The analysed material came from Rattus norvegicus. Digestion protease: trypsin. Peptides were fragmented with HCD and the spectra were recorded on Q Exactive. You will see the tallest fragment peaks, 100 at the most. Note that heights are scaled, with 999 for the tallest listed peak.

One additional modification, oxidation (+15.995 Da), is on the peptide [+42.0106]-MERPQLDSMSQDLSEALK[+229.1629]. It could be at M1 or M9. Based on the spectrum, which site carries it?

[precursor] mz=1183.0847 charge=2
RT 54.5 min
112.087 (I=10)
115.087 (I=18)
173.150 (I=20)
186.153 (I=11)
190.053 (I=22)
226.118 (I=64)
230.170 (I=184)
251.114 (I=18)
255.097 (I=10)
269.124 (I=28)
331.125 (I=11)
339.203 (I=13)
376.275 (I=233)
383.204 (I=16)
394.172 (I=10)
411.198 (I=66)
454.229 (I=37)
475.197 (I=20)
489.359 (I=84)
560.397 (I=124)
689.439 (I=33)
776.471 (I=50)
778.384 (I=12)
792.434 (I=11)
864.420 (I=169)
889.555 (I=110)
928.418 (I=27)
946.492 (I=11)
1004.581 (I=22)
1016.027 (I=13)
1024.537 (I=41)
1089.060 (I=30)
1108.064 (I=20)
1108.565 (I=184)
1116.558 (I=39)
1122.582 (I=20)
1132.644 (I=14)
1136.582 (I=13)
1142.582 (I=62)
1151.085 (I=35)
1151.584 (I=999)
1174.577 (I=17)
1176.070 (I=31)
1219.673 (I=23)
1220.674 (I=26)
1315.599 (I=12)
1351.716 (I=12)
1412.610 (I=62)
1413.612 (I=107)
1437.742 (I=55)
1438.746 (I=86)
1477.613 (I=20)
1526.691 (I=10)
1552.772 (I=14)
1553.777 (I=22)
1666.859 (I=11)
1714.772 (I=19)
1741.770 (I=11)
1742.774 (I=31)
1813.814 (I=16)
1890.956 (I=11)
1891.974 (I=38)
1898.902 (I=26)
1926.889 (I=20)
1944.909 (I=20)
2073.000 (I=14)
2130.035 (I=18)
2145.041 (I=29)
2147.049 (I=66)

Result: site M1, [+42.0106]-M[+15.9949]ERPQLDSMSQDLSEALK[+229.1629]. For b1 at 190.053, b7 at 928.418 and y11 at 1437.742, M1 gives a match and placement on M9 gives none.

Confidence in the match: near certain, 99%
Fragment assignments: 112.087 imm(R-NH3), 190.053 b1, 230.170 cleaved tag, 255.097 b2-CH4SO, 331.125 int SQD, 339.203 int PQL, 376.275 y1, 383.204 int ERP, 411.198 b3-CH4SO, 454.229 int PQLD, 475.197 b3, 489.359 y2, 560.397 y3, 689.439 y4, 776.471 y5, 864.420 b7-CH4SO, 889.555 y6, 928.418 b7, 1004.581 y7, 1132.644 y8, 1151.085 parent-CH4SO^2+, 1174.577 parent-NH3^2+, 1219.673 y9, 1220.674 y9 isotope, 1412.610 b12-CH4SO, 1437.742 y11, 1438.746 y11 isotope, 1552.772 y12, 1553.777 y12 isotope, 1741.770 b15-CH4SO, 1890.956 y15